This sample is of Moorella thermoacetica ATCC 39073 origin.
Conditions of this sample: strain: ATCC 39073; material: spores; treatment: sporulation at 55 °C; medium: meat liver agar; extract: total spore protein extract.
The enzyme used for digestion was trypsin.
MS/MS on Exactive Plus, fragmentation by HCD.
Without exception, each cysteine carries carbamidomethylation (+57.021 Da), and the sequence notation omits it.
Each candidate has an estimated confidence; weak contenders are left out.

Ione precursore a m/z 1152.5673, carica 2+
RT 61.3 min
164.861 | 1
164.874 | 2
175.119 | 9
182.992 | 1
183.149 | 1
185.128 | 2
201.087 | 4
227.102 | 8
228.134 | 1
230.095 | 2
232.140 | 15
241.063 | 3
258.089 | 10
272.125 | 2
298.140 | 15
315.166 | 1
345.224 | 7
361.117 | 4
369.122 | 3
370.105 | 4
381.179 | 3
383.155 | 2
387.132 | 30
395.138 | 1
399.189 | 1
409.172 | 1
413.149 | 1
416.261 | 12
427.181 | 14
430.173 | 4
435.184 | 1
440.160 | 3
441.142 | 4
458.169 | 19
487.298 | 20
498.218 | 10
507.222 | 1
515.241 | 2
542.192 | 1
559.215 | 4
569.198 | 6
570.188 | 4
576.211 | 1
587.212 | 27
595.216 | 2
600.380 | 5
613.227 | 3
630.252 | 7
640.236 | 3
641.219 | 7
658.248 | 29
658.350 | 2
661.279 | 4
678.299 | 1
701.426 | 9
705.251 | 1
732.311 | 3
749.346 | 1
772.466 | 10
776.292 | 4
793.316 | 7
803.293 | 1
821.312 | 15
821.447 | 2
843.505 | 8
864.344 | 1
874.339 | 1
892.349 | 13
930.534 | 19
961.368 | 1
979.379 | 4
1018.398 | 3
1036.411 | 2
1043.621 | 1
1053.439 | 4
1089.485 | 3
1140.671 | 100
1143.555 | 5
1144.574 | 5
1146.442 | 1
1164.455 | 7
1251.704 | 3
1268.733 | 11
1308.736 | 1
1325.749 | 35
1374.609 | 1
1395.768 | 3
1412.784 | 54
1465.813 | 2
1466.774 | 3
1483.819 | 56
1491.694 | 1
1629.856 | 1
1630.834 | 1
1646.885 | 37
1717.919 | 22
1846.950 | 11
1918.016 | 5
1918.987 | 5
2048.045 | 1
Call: CPEAEAYASGQPISAATIAAIGR, 99%
PTMs: only the fixed ones | Precursor mass error: -0.7 ppm | Intensity explained: 88% | Bonds covered: 21 of 22 | Observed mass: 2303.120 Da | Order not shown by the fragments: C1-P2
Fragment matches:
- 175.119: y1+
- 185.128: internal IA
- 201.087: internal EA
- 227.102: internal PE
- 230.095: a2+
- 232.140: y2+
- 258.089: b2+
- 272.125: internal AEA
- 298.140: internal PEA
- 345.224: y3+
- 369.122: b3-H2O+
- 387.132: b3+
- 416.261: y4+
- 427.181: internal PEAE
- 430.173: a4+
- 435.184: internal AEAY
- 440.160: b4-H2O+
- 458.169: b4+
- 487.298: y5+
- 498.218: internal PEAEA
- 559.215: a5+
- 569.198: b5-H2O+
- 587.212: b5+
- 600.380: y6+
- 630.252: a6+
- 640.236: b6-H2O+
- 658.248: b6+
- 661.279: internal PEAEAY
- 701.426: y7+
- 772.466: y8+
- 793.316: a7+
- 821.312: b7+
- 843.505: y9+
- 874.339: b8-H2O+
- 892.349: b8+
- 930.534: y10+
- 961.368: b9-H2O+
- 979.379: b9+
- 1018.398: b10-H2O+
- 1036.411: b10+
- 1043.621: y11+
- 1140.671: y12+
- 1143.555: precursor-H2O++
- 1146.442: b11-H2O+
- 1164.455: b11+
- 1251.704: y13-NH3+
- 1268.733: y13+
- 1308.736: y14-NH3+
- 1325.749: y14+
- 1374.609: b13+
- 1395.768: y15-NH3+
- 1412.784: y15+
- 1465.813: y16-H2O+
- 1483.819: y16+
- 1629.856: y17-NH3+
- 1646.885: y17+
- 1717.919: y18+
- 1846.950: y19+